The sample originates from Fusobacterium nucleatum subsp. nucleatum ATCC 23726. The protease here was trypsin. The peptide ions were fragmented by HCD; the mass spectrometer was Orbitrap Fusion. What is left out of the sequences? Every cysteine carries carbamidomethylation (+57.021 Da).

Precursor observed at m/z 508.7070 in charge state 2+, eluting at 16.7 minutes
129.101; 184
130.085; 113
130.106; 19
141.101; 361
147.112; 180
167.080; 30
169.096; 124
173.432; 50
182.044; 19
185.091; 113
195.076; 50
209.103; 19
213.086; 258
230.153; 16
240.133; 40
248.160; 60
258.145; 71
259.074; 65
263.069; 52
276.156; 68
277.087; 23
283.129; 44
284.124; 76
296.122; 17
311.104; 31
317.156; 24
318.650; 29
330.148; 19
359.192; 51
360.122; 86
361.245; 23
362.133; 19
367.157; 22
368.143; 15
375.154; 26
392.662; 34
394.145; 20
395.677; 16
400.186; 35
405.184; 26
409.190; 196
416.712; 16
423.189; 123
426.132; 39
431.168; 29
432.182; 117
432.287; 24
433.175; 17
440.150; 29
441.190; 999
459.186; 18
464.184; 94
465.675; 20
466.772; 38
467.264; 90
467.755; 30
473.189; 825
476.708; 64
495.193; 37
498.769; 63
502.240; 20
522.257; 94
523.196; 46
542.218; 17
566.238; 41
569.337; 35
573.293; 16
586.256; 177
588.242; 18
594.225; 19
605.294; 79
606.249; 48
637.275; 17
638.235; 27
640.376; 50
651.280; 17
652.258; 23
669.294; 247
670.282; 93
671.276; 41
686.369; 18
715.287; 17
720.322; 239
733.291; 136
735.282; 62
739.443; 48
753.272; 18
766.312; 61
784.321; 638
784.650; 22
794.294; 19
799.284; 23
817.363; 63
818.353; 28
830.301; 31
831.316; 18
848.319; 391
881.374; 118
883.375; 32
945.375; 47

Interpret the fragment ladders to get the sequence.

The precursor sits at m/z 508.7070 with charge 2+, so the neutral mass is 1015.399 Da.

y ladder (C-terminus first), start = water + proton (19.018):
y1 147.112: +128.094 = K
y2 276.156: +129.044 = E
y3 423.189: +147.033 = M(+15.99)
y4 586.256: +163.067 = Y
y5 733.291: +147.035 = M(+15.99)
y6 848.319: +115.028 = D
y7 945.375: +97.056 = P
Spacing between the final y ion and MH+: 71.03 = A

b-ion series, N-terminus onward, starting at 1.007 (a proton):
b2 169.096: +168.089 = maybe A + P; order not shown
b3 284.124: +115.028 = D
b5 594.225: +310.101 = maybe M(+15.99) + Y; order not shown
The whole peptide (MH+ - H2O) lies 404.17 above the last b ion, matching an open gap

Record: peptide APDM[Oxidation]YM[Oxidation]EK, matched; mass 1015.399 Da, calculated.

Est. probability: 99%
Interpreted peaks: 129.101 -> y1-H2O, 130.085 -> y1-NH3, 130.106 -> y1-H2O isotope, 141.101 -> a2, 147.112 -> y1, 169.096 -> b2, 258.145 -> y2-H2O, 276.156 -> y2, 284.124 -> b3, 359.192 -> y3-CH4SO, 360.122 -> internal PDM[Oxidation], 405.184 -> y3-H2O, 423.189 -> y3, 426.132 -> internal DM[Oxidation]Y, 440.150 -> internal YM[Oxidation]E, 441.190 -> y7-CH4SO 2+, 464.184 -> y7-H2O 2+, 473.189 -> y7 2+, 476.708 -> parent-CH4SO 2+, 522.257 -> y4-CH4SO, 586.256 -> y4, 594.225 -> b5, 669.294 -> y5-CH4SO, 715.287 -> y5-H2O, 733.291 -> y5, 784.321 -> y6-CH4SO, 830.301 -> y6-H2O, 848.319 -> y6, 881.374 -> y7-CH4SO, 945.375 -> y7